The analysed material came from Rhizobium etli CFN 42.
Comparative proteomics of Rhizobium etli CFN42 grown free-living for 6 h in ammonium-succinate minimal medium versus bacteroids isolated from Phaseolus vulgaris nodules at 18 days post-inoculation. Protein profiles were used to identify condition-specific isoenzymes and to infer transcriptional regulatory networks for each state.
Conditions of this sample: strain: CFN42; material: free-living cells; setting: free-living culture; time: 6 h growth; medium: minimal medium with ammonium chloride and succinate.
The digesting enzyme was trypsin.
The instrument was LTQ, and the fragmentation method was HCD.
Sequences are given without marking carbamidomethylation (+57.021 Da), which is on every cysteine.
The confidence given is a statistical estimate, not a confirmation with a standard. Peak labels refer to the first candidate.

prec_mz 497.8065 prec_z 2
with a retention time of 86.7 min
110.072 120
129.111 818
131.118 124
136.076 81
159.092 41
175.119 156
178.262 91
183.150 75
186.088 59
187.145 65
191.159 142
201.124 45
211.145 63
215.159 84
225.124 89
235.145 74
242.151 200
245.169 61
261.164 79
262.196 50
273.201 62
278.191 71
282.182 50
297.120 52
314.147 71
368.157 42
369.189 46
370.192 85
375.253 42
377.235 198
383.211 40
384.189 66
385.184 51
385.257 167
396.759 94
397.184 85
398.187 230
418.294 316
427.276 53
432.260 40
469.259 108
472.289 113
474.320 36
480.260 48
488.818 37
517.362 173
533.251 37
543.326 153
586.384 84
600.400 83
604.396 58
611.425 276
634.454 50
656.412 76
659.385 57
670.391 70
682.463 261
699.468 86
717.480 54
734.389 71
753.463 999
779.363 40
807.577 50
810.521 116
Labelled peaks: 175.119 y1 +R; 472.289 y4 +PSL; 543.326 y5 +A; 656.412 y6 +L; 753.463 y7 +P; 377.235 y7 2+; 242.151 b2 +IQ; 432.260 y8-H2O 2+; 225.124 b2-NH3; 282.182 PLA internal
Putative peptide: IQPLAPSLR
Estimated confidence: 0.98
Modifications: none | Formula: C45H79N13O12 | Calculated mass: 993.5971 Da | Precursor mass error: +1.3 ppm | Intensity explained: 28% | Bond coverage: 5 of 8 | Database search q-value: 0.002 | Source protein: Probable aminotransferase protein (RHE_CH00224, Q2KDN8) | Organism: Rhizobium etli | Neutral mass: 993.598 Da | Order not shown by the fragments: I1-Q2, P6-L8
Probable co-eluting peptide: ANQAILPLR, 2+, precursor 498.30. Ions: 186.088 b2; 314.147 b3; 385.184 b4; 385.257 y3; 611.425 y5; 682.463 y6; 810.521 y7